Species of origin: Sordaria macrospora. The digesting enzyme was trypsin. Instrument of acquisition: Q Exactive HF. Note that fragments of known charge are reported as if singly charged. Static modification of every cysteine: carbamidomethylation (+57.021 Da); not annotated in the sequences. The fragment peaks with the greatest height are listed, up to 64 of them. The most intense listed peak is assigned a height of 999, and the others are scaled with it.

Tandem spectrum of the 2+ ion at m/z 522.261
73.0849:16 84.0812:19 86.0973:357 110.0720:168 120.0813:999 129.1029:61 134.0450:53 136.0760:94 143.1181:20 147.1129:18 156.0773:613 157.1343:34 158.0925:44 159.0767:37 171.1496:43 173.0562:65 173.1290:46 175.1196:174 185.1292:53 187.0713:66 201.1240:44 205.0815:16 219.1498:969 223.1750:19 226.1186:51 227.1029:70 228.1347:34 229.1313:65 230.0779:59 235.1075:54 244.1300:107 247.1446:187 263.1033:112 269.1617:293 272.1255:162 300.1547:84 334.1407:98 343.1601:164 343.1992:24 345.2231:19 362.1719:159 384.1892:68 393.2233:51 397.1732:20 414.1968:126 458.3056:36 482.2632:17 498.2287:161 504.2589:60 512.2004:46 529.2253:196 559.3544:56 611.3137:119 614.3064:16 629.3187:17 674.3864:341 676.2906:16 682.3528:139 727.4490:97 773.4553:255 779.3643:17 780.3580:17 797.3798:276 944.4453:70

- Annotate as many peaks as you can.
  156.08 is y1, 269.16 is y2, 384.19 is y3, 498.23 is y4, 611.31 is y5, 682.35 is y6, 797.38 is y7, 944.45 is y8, 247.14 is b2, 362.17 is b3, 779.36 is y7-18, 780.36 is y7-17, 229.13 is b2-18, 219.15 is a2, 157.13 is internal-AL-28, 159.08 is internal-DA-28, 185.13 is internal-AL, 187.07 is internal-DA, 228.13 is internal-LN, 230.08 is internal-ND, 235.11 is internal-FD-28, 263.10 is internal-FD, 300.15 is internal-DAL, 334.14 is internal-FDA, 343.16 is internal-LND, 414.20 is internal-DALN, 86.10 is immonium L/I, 110.07 is immonium H, 120.08 is immonium F

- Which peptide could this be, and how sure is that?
  VFDALNDIH
How sure: very strong, 99%
Competing matches: nothing close

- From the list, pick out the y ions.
  y1, y2, y3, y4, y5, y6, y7 and y8.

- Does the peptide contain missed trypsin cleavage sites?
  The peptide contains none.

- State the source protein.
  Pyruvate carboxylase (SMACR_05967, A0A8S8ZUM7), residues 649 to 657.

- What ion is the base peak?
  m/z 120.0813 is identified as immonium F, representing the immonium ion of phenylalanine.